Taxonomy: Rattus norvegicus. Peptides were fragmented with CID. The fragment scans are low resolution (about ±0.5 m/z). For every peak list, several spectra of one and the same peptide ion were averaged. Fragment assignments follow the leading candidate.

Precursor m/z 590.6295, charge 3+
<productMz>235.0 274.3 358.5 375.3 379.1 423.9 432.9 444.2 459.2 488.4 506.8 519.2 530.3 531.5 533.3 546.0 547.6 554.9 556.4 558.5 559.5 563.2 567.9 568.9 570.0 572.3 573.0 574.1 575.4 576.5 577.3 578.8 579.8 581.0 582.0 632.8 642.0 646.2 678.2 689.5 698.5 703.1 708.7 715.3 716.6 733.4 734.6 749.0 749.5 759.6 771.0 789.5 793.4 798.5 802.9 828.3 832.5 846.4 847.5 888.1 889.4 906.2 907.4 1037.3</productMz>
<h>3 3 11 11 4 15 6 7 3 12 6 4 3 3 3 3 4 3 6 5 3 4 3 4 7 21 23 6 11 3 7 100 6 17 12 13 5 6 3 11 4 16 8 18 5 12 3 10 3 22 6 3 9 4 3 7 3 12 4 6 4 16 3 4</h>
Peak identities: 274.3 (y(2) +VR); 375.3 (y(3) +T); 488.4 (y(4) +L); 575.4 (y(5) +S); 733.4 (y(7) +GT); 432.9 (y(8)²⁺ +M); 793.4 (b(7)); 698.5 (b(13)²⁺); 749.0 (b(14)²⁺ +T); 798.5 (b(15)²⁺ +V); 423.9 (y(8)-H2O²⁺); 703.1 (y(13)-H2O²⁺); 759.6 (y(14)-H2O²⁺); 632.8 (b(12)-H2O²⁺); 689.5 (b(13)-H2O²⁺); 576.5 (y(5) isotope); 734.6 (y(7) isotope)
Suggested sequence: FSINTDDIMGTSLTVR 0.99
Elemental formula: C75H124N20O27S
Order taken from the database: F1-D7, G10-T11